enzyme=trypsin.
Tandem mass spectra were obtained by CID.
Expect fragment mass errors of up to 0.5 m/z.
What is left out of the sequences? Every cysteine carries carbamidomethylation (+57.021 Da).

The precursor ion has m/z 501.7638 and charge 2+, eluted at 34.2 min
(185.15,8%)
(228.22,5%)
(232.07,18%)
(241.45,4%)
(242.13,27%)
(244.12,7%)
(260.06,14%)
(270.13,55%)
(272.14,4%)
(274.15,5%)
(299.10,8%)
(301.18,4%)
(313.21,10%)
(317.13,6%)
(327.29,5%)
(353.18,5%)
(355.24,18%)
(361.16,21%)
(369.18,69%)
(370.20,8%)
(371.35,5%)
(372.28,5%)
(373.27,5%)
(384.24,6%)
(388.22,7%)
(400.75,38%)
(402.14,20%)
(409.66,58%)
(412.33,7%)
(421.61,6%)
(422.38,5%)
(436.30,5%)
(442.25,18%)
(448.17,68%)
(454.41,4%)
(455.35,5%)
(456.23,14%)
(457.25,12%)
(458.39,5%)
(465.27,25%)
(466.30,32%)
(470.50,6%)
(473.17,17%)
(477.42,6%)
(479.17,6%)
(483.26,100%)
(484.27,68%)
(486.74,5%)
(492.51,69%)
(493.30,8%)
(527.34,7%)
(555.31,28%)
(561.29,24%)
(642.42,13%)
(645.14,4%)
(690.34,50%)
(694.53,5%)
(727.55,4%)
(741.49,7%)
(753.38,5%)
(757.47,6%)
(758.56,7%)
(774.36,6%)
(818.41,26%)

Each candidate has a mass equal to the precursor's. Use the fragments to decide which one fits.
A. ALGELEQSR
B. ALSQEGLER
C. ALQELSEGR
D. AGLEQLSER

The peptide is ALQELSEGR (C).

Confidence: 99%
Fragment annotation:
185.15 b2
232.07 y2
313.21 b3
361.16 y3
409.66 y7^2+
442.25 b4
448.17 y4
466.30 y8^2+
492.51 precursor-H2O^2+
527.34 a5
555.31 b5
561.29 y5
642.42 b6
690.34 y6
753.38 b7-H2O
818.41 y7